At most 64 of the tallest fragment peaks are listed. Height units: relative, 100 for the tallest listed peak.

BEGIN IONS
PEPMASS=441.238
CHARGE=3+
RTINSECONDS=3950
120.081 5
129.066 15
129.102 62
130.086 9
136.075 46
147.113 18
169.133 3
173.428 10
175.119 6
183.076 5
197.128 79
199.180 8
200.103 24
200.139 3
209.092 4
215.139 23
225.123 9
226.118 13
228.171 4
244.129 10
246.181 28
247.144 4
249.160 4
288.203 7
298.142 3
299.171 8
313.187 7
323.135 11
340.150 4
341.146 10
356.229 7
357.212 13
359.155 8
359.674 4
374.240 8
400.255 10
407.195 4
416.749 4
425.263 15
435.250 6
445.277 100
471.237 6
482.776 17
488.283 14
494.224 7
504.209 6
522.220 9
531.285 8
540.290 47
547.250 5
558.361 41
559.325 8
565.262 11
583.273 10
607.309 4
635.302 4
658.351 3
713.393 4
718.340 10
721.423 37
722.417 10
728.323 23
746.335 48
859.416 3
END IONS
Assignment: EIDDKYIAQVK
Estimated probability: 99%
Explained intensity: 66%
Backbone bonds with an ion: 9 of 10
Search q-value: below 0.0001
From protein: Phosphoglucomutase (ABID13_002388, A0A3E2VC02)
Organism: Enterocloster citroniae
Measured neutral mass: 1320.692 Da
Peak annotations: 129.102 [y1-H2O]; 130.086 [y1-NH3]; 136.075 [immonium Y]; 147.113 [y1]; 200.103 [int AQ]; 215.139 [a2]; 225.123 [b2-H2O]; 228.171 [y2-H2O]; 244.129 [int DK]; 246.181 [y2]; 299.171 [int AQV]; 313.187 [int IAQ]; 340.150 [b3-H2O]; 356.229 [y3-H2O]; 357.212 [y3-NH3]; 359.155 [int DDK]; 374.240 [y3]; 407.195 [int DKY]; 416.749 [y7-NH3^2]; 425.263 [y7^2]; 445.277 [y4]; 482.776 [y8^2]; 522.220 [int DDKY]; 531.285 [y9-H2O^2]; 540.290 [y9^2]; 558.361 [y5]; 583.273 [b5-H2O]; 721.423 [y6]; 746.335 [b6-H2O]; 859.416 [b7-H2O]

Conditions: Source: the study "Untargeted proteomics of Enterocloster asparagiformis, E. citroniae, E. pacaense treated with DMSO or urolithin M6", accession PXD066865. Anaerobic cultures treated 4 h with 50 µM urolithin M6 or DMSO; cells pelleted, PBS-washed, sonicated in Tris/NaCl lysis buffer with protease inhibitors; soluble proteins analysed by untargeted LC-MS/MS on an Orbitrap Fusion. Recorded for this sample: material: cell lysate; treatment: vehicle (DMSO); time: 4 h. Peptides were produced with trypsin as the protease. Measured on Orbitrap Fusion.